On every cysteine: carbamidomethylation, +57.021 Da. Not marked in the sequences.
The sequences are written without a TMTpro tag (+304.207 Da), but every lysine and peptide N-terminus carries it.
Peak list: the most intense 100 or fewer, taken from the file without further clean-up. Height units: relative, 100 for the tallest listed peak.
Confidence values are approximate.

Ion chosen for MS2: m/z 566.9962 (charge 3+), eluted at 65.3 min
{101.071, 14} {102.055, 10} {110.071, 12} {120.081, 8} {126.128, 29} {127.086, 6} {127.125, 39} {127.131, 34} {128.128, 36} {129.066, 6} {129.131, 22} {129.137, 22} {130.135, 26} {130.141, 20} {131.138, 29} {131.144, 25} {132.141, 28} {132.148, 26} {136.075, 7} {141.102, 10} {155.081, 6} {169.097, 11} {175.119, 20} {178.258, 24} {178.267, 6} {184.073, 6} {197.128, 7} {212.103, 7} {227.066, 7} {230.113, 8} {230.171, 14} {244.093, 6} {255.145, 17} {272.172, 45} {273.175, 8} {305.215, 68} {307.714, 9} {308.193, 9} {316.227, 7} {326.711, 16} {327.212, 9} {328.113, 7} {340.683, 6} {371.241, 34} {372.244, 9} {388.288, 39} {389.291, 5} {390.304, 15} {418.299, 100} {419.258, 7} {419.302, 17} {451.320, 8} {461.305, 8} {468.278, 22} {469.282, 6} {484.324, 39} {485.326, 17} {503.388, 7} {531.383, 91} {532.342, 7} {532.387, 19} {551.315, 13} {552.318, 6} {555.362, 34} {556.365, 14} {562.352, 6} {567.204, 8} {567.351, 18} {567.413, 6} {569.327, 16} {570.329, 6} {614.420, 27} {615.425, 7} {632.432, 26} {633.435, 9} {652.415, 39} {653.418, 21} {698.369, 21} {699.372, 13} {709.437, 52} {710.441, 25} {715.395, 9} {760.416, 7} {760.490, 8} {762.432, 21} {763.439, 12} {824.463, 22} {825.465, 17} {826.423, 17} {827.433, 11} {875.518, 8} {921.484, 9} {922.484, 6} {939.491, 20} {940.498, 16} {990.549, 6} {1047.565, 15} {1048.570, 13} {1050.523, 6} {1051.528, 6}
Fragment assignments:
175.12  y1
272.17  y2
371.24  y3
484.32  y4
555.36  y5
652.42  y6
326.71  y6^2+
709.44  y7
824.46  y8
939.49  y9
418.30  b1
531.38  b2
632.43  b3
760.49  b4
875.52  b5
990.55  b6
1047.57  b7
255.15  y2-17
921.48  y9-18
1050.52  y10-17
614.42  b3-18
390.30  a1
503.39  a2
127.09  internal GP-28
141.10  internal PA-28
155.08  internal GP
169.10  internal PA
197.13  internal VP
212.10  internal TQ-18
230.11  internal TQ
244.09  internal QD
101.07  imm Q
305.22  intact tag
126.13  reporter
127.13  reporter
127.13  reporter
128.13  reporter
129.13  reporter
129.14  reporter
130.14  reporter
130.14  reporter
131.14  reporter
131.14  reporter
132.14  reporter
132.15  reporter
273.18  y2 iso1
327.21  y6^2+ iso1
372.24  y3 iso1
419.30  b1 iso1
485.33  y4 iso1
532.39  b2 iso1
556.37  y5 iso1
615.43  b3-18 iso1
633.44  b3 iso1
653.42  y6 iso1
710.44  y7 iso1
825.47  y8 iso1
922.48  y9-18 iso1
940.50  y9 iso1
1048.57  b7 iso1
1051.53  y10-17 iso1
Proposed peptide: LLTQDDGPALVPR
Est. probability: 0.99
Calculated monoisotopic mass: 1697.9637 Da | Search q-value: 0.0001

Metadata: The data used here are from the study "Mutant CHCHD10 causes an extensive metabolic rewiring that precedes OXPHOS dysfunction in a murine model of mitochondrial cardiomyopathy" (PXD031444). The sample was taken from Mus musculus. Sample conditions: material: heart. Proteins were proteolysed with trypsin. Spectra from Orbitrap Fusion Lumos, fragmentation method HCD.